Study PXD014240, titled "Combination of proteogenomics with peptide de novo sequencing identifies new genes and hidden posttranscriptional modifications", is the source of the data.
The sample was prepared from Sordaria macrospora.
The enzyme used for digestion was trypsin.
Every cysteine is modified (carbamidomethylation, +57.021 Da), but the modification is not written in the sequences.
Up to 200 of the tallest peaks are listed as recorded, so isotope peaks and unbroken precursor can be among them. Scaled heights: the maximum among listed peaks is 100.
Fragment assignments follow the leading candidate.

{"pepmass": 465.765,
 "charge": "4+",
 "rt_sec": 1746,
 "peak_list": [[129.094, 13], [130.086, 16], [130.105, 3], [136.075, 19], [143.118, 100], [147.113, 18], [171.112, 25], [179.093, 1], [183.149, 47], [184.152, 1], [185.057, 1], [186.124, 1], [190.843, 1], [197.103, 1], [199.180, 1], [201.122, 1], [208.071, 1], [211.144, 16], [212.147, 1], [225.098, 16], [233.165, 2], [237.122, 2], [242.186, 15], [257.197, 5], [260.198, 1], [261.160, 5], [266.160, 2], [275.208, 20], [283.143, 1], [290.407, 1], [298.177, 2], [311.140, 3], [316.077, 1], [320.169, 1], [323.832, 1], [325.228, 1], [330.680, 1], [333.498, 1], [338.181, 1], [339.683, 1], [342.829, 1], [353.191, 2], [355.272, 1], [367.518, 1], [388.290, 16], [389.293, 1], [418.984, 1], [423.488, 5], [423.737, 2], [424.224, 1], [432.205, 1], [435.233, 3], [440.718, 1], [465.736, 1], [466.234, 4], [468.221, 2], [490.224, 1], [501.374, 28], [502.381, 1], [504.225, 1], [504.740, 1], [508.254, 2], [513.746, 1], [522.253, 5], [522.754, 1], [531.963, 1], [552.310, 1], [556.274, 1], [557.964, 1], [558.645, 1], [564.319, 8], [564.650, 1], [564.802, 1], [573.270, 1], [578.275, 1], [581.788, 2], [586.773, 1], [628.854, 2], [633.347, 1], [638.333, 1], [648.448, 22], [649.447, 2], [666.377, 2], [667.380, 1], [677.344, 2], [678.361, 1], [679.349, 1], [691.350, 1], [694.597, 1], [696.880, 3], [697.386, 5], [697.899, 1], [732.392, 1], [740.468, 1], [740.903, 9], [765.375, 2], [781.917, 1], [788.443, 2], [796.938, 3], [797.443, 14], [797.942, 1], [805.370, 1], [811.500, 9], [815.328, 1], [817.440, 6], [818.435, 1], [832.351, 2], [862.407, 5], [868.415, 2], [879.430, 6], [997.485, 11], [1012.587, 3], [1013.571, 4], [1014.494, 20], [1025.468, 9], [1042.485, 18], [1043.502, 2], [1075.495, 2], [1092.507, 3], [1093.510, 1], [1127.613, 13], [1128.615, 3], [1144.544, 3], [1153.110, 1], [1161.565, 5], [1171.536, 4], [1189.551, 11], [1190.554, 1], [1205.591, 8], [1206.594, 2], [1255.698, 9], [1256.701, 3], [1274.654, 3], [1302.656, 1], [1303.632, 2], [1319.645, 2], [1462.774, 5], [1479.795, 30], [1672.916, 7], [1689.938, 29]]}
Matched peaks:
- 147.113: y1
- 275.208: y2
- 388.290: y3
- 501.374: y4
- 648.448: y5
- 811.500: y6
- 1012.587: y8
- 1127.613: y9
- 564.319: y9^2
- 1255.698: y10
- 696.880: y11^2
- 1479.795: y12
- 796.938: y13^2
- 1689.938: y14
- 171.112: b2
- 130.086: y1-17
- 257.197: y2-18
- 1462.774: y12-17
- 788.443: y13-17^2
- 1672.916: y14-17
- 143.118: a2
- 183.149: int. PL-28
- 197.103: int. SH-28
- 201.122: int. LS
- 211.144: int. PL
- 225.098: int. SH
- 233.165: int. FL-28
- 242.186: int. LK
- 261.160: int. FL
- 266.160: int. HK
- 283.143: int. YF-28
- 298.177: int. PLS
- 311.140: int. YF
- 320.169: int. LSH-18
- 338.181: int. LSH
- 353.191: int. SHK
- 355.272: int. LLK
- 424.224: int. YFL
- 435.233: int. PLSH
- 468.221: int. SHKD
- 678.361: int. PLSHKD
- 136.075: Y immonium
- 184.152: int. PL-28 13C
- 212.147: int. PL 13C
- 389.293: y3 13C
- 502.381: y4 13C
- 649.447: y5 13C
- 1128.615: y9 13C
- 1256.701: y10 13C
Sequence: AVPLSHKDSNYFLLKK
Match probability: 99%
Not ruled out: none in contention
Modifications: none
Formula: C87H138N22O23
Theoretical neutral mass: 1859.0305 Da
Source protein: 6-phosphogluconolactonase (SMACR_00174, A0A8S8ZIU3)
Observed mass: 1859.031 Da
Order not shown by the fragments: A1-V2, S9-N10